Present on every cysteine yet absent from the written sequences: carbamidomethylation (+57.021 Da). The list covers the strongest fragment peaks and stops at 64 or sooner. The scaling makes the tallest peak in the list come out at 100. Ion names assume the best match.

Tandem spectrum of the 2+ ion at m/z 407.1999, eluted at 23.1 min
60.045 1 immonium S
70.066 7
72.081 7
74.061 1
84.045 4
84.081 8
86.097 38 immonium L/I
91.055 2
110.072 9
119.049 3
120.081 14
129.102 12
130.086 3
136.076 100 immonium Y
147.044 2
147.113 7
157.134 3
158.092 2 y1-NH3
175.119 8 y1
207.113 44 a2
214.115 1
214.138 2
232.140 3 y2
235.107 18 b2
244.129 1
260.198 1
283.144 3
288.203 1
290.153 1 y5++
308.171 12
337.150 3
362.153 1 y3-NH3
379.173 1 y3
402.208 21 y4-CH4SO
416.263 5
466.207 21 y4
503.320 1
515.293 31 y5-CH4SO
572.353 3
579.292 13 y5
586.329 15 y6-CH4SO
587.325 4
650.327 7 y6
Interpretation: YAISM(ox)GR
Match confidence: near certain, 99%
Molecular formula: C34H56N10O11S | Monoisotopic mass: 812.3851 Da | Cleavages seen: 6 of 6 | From protein: Calponin-homology (CH) domain-containing protein (DPMN_006173, A0A9D4RV60) | Species: Dreissena polymorpha | Measured neutral mass: 812.385 Da | Order not fixed by the main ion series: none

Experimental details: Sampled organism(s): Dreissena polymorpha. The digestion used trypsin. Source instrument: Q Exactive.